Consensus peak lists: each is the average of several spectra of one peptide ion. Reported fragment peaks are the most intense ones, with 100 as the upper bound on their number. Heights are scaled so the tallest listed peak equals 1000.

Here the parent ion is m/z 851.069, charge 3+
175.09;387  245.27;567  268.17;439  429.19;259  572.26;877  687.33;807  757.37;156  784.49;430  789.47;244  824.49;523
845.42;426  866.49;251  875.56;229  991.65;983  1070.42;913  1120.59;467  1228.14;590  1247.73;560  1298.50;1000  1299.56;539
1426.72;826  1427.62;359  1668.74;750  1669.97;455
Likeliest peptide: PAGSWATLVLEQIDDMHDYYAR
Probability: 80%
Competing matches: PAGSWATLVLEQIDN[Deamidated]MHDYYAR (confidence 10%)
Peak annotations (first sequence): y1 175.09, y4 572.26, y5 687.33, b8 784.49, y20-NH3+++ or y20-H2O+++ 789.47, y6 824.49, precursor-H2O+++ 845.42, b9-NH3 866.49, y14-H2O++ 875.56, y16++ 991.65, y8 1070.42, y10 1298.50, y10 iso1 1299.56, y11 1426.72, y11 iso1 1427.62, y13 1668.74

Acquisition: Derived from Escherichia coli. Acquired with HCD fragmentation. Fragment m/z values are accurate only to about 0.5.